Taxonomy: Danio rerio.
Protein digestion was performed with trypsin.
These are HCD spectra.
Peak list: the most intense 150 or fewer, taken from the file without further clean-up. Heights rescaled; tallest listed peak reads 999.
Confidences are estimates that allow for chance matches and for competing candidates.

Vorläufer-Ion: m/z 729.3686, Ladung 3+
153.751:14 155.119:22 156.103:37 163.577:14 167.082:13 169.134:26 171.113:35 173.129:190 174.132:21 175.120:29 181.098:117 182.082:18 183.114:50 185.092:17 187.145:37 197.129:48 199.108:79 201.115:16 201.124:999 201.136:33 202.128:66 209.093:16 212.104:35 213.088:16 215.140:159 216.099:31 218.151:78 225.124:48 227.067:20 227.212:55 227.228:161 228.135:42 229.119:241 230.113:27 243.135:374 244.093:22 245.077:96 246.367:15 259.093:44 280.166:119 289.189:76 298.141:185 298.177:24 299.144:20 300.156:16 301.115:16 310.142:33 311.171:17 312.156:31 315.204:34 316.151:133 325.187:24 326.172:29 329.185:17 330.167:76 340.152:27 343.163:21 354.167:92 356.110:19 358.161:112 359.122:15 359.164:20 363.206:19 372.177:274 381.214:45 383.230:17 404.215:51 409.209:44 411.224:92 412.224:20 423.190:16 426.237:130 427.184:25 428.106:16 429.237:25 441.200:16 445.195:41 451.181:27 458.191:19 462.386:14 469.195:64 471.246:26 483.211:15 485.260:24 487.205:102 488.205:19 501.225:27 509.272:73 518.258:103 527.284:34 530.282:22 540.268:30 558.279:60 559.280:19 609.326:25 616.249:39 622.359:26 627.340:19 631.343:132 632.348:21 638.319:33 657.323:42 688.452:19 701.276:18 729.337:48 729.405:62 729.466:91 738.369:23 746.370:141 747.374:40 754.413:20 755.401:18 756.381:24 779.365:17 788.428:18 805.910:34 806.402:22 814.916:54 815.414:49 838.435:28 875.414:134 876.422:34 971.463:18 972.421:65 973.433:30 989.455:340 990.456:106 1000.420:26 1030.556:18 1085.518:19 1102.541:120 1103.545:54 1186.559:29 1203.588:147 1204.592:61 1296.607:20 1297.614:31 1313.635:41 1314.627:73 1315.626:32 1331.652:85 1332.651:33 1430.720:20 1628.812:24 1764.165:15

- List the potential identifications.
  DISLEPTVQTLNEDLNDAAK
Estimated confidence: 0.99
Could also be: n/a

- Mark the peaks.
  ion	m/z
a2	201.12
int(LE)	243.14
y9	989.46
b2	229.12
b3-H2O	298.14
int(TL)	215.14
y11	1203.59
y7	746.37
y8	875.41
b3	316.15
y6	631.34
int(PTVQ)	426.24
y10	1102.54
int(PTV-H2O)	280.17
int(PT-H2O)	181.10
int(EDL)	358.16
y9 13C	990.46
y5	518.26
int(ED)	245.08
b4-H2O	411.22
y12	1331.65
int(PT)	199.11
y2	218.15
int(SLE)	330.17
y3	289.19
y12-NH3	1314.63
a2 13C	202.13
y9-NH3	972.42
y11 13C	1204.59
b5	558.28
y15++	814.92
y10 13C	1103.55
y4	404.22
y15++ 13C	815.41
int(LE-H2O)	225.12
int(TL-H2O)	197.13
y12-H2O++	657.32
int(VQ)	228.14
y12-H2O	1313.64
y7 13C	747.37
int(TL-CO)	187.15
int(PT-CO)	171.11
int(QT-H2O)	212.10
y15-H2O++	805.91
y8 13C	876.42
int(PTVQT)	527.28
y12 13C	1332.65
y12-NH3 13C	1315.63
int(SLE-H2O)	312.16
int(NE-CO)	216.10
y9-NH3 13C	973.43
b5-H2O	540.27
y11-NH3	1186.56
int(EDL-H2O)	340.15
int(QT)	230.11
b4	429.24
b7	756.38
y15	1628.81
int(PTV)	298.18
b7-H2O	738.37
a5	530.28
int(NE)	244.09
y6 13C	632.35
int(DLN)	343.16
b3-H2O 13C	299.14
y13	1430.72
b4-H2O 13C	412.22
int(ED-H2O)	227.07
int(EDL) 13C	359.16
y10-NH3	1085.52
b5 13C	559.28
int(DLND)	458.19
int(TVQ-H2O)	311.17
int(TVQ)	329.19
int(NDA)	301.12
int(NED)	359.12

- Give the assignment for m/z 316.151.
  m/z 316.151 corresponds to b3, i.e. the first 3 residues (DIS), charge 1+.

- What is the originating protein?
  RNA cytidine acetyltransferase isoform X1 (nat10, A0AC58HSX0), residues 925 to 944.

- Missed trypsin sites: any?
  Count: 0.